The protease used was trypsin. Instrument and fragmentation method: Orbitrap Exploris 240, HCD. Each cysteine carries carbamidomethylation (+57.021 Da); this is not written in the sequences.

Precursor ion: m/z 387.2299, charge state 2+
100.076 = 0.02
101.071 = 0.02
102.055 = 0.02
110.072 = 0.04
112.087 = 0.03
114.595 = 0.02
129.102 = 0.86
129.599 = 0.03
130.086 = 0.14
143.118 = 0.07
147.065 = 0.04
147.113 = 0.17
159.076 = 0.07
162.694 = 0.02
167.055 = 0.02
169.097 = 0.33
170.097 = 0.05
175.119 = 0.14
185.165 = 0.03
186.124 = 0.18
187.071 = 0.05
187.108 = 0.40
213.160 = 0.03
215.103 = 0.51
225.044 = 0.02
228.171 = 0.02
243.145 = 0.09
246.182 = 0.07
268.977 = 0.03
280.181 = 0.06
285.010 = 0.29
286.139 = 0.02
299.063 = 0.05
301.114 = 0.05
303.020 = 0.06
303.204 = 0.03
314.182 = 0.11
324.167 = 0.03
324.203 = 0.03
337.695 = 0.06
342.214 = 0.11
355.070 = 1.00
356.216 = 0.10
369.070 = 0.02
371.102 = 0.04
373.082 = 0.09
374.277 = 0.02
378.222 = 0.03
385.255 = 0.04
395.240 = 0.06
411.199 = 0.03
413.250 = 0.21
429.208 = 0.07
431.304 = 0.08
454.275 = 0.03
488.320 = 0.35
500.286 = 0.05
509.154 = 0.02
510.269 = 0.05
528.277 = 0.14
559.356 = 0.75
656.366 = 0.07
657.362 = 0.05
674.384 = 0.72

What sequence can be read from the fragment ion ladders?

Given a precursor m/z of 387.2299 and a charge of 2+, the neutral mass equals 772.445 Da.

Series: y; read from: C-terminus; start: water plus a proton (19.018):
y1 147.113: +128.095 = K
y2 246.182: +99.069 = V
y3 374.277: +128.095 = K
y? 488.320: +114.043 = maybe N, or G + G
y? 559.356: +71.036 = A
y? 674.384: +115.028 = D
The whole peptide (MH+) lies 99.07 above the last y ion, matching V

From a start of one proton (1.007), the b ions read from the N-terminal end:
b2 215.103: +214.096 = tentatively D + V, order unknown
b3 286.139: +71.036 = A
b? 528.277: +242.138 = tentatively E + L/I, or K + N, order unknown
The gap from the last b ion to the whole peptide (MH+, less water) is 227.16, which corresponds to tentatively K + V, order unknown

These singly charged ions give only part of the sequence: VDA<114.043>KVK.

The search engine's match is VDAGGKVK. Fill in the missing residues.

GG weighs 114.043, for the gap of 114.043.
Total: 772.444 Da calculated, 772.445 Da from the precursor.

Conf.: 99%
Interpreted peaks: 129.102 (y1-H2O) | 130.086 (y1-NH3) | 147.113 (y1) | 159.076 (DA-CO internal) | 186.124 (GK internal) | 187.071 (DA internal) | 187.108 (a2) | 215.103 (b2) | 228.171 (y2-H2O) | 243.145 (GGK internal) | 246.182 (y2) | 280.181 (y6 2+) | 286.139 (b3) | 301.114 (DAGG internal) | 314.182 (AGGK internal) | 337.695 (y7 2+) | 342.214 (GGKV internal) | 374.277 (y3) | 378.222 (parent-H2O 2+) | 488.320 (y5) | 500.286 (a6) | 510.269 (b6-H2O) | 528.277 (b6) | 559.356 (y6) | 656.366 (y7-H2O) | 657.362 (y7-NH3) | 674.384 (y7)